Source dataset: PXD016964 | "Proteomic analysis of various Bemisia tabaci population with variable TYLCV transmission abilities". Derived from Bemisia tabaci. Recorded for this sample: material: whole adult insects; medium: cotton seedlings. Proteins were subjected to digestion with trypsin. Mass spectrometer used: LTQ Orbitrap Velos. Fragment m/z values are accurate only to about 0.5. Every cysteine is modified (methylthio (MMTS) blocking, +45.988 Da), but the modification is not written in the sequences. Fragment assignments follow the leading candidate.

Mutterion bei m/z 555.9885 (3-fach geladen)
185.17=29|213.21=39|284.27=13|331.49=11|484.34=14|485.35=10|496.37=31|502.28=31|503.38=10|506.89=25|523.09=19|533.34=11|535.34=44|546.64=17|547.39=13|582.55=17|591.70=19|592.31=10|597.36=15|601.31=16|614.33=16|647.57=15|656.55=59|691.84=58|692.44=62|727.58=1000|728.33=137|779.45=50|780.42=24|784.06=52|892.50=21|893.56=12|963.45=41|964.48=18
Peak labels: 502.28 y4+; 506.89 y9++; 535.34 y10++; 656.55 y12++; 691.84 y13++; 727.58 y14++; 784.06 y15++; 213.21 b2+; 185.17 a2+; 503.38 y4+ M+1
Candidates, best first:
  VLAAELGGPEKVEVVR - very high, 99%
Mods: none
Formula: C74H128N20O23
Theoretical neutral mass: 1664.9461 Da
Error: -1.5 ppm
Stretches of unproven order: E5-L6, G8-V12, E13-R16